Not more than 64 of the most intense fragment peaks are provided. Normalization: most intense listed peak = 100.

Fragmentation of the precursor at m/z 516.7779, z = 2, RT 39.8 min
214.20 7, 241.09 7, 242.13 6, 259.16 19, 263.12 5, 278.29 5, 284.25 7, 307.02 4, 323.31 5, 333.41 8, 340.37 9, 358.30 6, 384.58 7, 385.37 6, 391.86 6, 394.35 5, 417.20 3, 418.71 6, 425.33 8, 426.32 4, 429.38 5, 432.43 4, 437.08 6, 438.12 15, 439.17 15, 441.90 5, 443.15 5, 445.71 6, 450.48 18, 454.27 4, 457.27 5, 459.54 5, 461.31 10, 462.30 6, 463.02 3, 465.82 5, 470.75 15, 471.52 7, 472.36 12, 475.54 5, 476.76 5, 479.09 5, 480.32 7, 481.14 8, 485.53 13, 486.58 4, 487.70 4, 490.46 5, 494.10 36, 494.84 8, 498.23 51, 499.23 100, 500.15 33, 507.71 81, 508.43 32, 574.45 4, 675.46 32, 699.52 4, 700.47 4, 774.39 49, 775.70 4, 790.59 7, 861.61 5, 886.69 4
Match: [Carbamidomethyl]-NSVTLQWK
Conf.: 75%
Not ruled out: nothing close
Precursor neutral mass: 1031.541 Da
Peak identities:
- 461.31: y3
- 574.45: y4
- 675.46: y5
- 774.39: y6
- 861.61: y7
- 259.16: b2
- 358.30: b3
- 700.47: b6
- 241.09: b2-18
- 507.71: parent-18^2

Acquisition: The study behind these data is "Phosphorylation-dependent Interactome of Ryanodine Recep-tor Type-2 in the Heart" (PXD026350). The sample material stems from Mus musculus. The study maps proteins that bind the cardiac ryanodine receptor RyR2 in mouse ventricles and asks how phosphorylation at serine 2814 changes these interactions. Wild-type ventricular lysates were pulled down with anti-RyR2 antibody, IgG isotype control or beads only. Parallel anti-RyR2 pull-downs were done from wild-type, S2814A (non-phosphorylatable) and S2814D (phosphomimetic) knock-in mice. Sample conditions: material: heart ventricle lysate; treatment: anti-RyR2 antibody. Digestion was done with trypsin. Which instrument and fragmentation? LTQ Orbitrap Discovery and CID. Expect fragment mass errors of up to 0.5 m/z.